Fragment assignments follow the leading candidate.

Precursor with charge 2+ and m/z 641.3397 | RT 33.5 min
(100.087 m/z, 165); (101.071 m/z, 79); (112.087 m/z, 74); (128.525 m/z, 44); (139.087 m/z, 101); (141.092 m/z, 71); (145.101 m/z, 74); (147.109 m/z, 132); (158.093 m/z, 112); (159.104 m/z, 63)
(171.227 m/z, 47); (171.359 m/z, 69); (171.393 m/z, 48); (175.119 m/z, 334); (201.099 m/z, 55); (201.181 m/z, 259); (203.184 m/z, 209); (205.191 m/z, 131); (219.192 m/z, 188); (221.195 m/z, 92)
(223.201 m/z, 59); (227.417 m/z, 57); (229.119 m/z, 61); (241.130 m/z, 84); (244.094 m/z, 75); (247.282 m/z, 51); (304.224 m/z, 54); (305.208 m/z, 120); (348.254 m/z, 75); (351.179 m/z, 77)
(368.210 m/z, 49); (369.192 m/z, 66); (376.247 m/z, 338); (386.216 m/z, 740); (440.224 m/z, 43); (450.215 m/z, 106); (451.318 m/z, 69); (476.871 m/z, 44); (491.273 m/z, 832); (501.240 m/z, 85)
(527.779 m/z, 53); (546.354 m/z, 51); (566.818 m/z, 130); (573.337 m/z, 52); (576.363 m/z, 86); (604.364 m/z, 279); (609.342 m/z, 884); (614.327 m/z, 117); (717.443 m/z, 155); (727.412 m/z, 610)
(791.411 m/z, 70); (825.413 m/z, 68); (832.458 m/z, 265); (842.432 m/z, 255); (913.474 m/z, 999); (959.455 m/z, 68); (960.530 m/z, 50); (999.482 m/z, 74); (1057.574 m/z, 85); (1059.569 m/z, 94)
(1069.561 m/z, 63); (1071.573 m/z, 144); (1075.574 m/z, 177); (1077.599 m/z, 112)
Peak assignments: 101.071 (immonium Q), 112.087 (immonium R-NH3), 158.093 (y1-NH3), 175.119 (y1), 348.254 (a1), 376.247 (b1), 386.216 (y3-CH4SO), 450.215 (y3), 491.273 (b2), 501.240 (y4-CH4SO), 576.363 (a3), 604.364 (b3), 609.342 (precursor-CH4SO++), 614.327 (y5-CH4SO), 717.443 (b4), 727.412 (y6-CH4SO), 791.411 (y6), 832.458 (b5), 842.432 (y7-CH4SO), 960.530 (b6)
Peptide: [iTRAQ8plex]-ADILDQM[Oxidation]R (99%)
Formula: C46[13C]7H92N15[15N]O18S
Calculated monoisotopic mass: 1280.6701 Da
Mass error: -4.1 ppm
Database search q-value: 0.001
Precursor neutral mass: 1280.665 Da

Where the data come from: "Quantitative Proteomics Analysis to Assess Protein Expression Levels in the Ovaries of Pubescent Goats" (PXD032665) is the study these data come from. This sample is of Capra hircus origin. The sample: strain: Anhui white goat; material: ovary; itraq mix: prepubertal and pubertal ovaries. Enzyme used for proteolysis: trypsin. Measurements were performed with Q Exactive HF as the instrument.